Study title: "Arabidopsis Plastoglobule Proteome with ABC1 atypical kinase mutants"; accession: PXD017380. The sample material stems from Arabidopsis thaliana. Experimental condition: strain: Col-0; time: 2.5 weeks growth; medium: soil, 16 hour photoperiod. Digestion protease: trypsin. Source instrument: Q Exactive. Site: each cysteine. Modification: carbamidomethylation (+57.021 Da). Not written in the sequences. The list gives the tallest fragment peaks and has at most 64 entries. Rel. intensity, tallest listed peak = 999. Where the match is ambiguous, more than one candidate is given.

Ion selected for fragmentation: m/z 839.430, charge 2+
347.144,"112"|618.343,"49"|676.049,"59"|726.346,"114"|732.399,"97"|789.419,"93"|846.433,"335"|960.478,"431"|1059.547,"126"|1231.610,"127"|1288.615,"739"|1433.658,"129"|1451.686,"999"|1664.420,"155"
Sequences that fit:
- IIYGGS(fo)VNGGNSAELAK (strong, 85%)
Matched intensity: 91%
Measured neutral mass: 1676.845 Da
Matched peaks:
347.144,"112" <?>|618.343,"49" <y6>|676.049,"59" <?>|726.346,"114" <y15^2>|732.399,"97" <y7>|789.419,"93" <y8>|846.433,"335" <y9>|960.478,"431" <y10>|1059.547,"126" <y11>|1231.610,"127" <y13>|1288.615,"739" <y14>|1433.658,"129" <y15-18>|1451.686,"999" <y15>|1664.420,"155" <?>